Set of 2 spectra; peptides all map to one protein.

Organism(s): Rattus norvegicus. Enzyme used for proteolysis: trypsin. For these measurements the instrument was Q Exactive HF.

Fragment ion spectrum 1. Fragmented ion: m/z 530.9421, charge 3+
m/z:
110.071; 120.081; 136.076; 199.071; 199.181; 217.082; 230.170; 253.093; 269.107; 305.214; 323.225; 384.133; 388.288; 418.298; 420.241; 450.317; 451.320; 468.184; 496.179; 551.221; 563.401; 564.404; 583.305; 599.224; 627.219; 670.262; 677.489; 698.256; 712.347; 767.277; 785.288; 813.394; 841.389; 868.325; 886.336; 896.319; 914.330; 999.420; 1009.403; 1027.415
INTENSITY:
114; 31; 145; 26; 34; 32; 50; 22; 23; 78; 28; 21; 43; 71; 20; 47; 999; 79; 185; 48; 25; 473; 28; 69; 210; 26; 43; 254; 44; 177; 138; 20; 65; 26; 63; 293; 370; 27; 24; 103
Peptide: DQDHMASELLK(tmtpro) - 0.99
Assigned peaks: 451.320: y1 | 564.404: y2 | 914.330: b8 | 896.319: b8-H2O | 698.256: b6 | 627.219: b5 | 496.179: b4 | 767.277: b7-H2O | 785.288: b7 | 110.071: Imm-H | 1027.415: b9 | 468.184: a4 | 305.214: tag ion | 599.224: a5 | 886.336: a8 | 677.489: y3 | 217.082: internal SE | 999.420: a9 | 670.262: a6 | 199.071: internal SE-H2O | 1009.403: b9-H2O | 269.107: internal HM | 253.093: internal DH | 384.133: internal DHM

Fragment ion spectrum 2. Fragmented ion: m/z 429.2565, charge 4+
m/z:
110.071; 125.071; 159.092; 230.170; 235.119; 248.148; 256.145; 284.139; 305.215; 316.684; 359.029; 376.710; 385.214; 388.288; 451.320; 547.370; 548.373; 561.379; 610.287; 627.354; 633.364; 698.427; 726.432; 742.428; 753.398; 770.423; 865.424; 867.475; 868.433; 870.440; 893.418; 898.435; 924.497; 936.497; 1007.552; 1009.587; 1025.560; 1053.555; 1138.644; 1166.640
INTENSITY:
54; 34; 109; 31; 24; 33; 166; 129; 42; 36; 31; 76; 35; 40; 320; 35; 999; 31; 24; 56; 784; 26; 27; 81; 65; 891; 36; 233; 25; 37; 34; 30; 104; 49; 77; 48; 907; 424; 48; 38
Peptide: (tmtpro)-RGDHPWIPK(tmtpro) - 0.99
Assigned peaks: 548.373: y2 | 1025.560: a6 | 770.423: b4 | 633.364: b3 | 1053.555: b6 | 451.320: y1 | 867.475: b5 | 256.145: internal PW-CO | 284.139: internal PW | 159.092: Imm-W | 742.428: a4 | 376.710: b4-H2O++ | 753.398: b4-NH3 | 627.354: y8++ | 110.071: Imm-H | 1138.644: a7 | 305.215: tag ion | 1166.640: b7 | 235.119: internal HP

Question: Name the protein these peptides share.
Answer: Microtubule-associated protein 6 (Map6, Q63560).

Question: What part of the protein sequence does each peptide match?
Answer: RGDHPWIPK (166-174), DQDHMASELLK (712-722).

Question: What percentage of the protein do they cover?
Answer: Residues covered: 20; residues in the protein: 952; coverage: 2%.